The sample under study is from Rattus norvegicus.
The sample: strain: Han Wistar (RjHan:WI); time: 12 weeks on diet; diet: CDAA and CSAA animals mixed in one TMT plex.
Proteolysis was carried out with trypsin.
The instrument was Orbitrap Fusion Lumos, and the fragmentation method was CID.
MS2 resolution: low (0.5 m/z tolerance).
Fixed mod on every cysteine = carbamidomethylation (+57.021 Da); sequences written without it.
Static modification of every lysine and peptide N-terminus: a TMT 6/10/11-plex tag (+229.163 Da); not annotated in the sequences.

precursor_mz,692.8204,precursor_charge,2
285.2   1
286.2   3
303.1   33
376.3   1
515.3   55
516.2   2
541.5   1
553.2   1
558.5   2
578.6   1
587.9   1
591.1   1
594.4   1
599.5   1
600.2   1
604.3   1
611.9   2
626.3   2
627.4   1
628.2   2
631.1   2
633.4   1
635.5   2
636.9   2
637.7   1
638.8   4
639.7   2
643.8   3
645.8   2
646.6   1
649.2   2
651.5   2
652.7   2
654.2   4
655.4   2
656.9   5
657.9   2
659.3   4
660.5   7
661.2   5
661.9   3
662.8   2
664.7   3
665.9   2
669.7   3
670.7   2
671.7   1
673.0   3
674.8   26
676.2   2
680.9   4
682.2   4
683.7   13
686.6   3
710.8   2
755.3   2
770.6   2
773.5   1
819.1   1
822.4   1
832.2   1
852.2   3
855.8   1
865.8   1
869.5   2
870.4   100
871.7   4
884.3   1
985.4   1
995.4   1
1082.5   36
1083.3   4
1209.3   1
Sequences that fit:
- CYTTDPDQR	0.99
Modifications: only the fixed ones | Formula: C54[13C]4H90N15[15N]O21S | Theoretical neutral mass: 1383.6292 Da | Precursor error: -2.1 ppm | Explained intensity: 63% | Cleavages seen: 4 of 8 | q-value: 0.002 | Taxon: Rattus norvegicus | Peptide ends: one end was not made by the enzyme
Assignments: y2 at 303.1, y4 at 515.3, b3 at 654.2, b4 at 755.3, b5 at 870.4, b7 at 1082.5, y2-NH3 at 286.2, b5-H2O at 852.2, p-H2O²⁺ at 683.7, y4 iso1 at 516.2, b3 iso1 at 655.4, b7 iso1 at 1083.3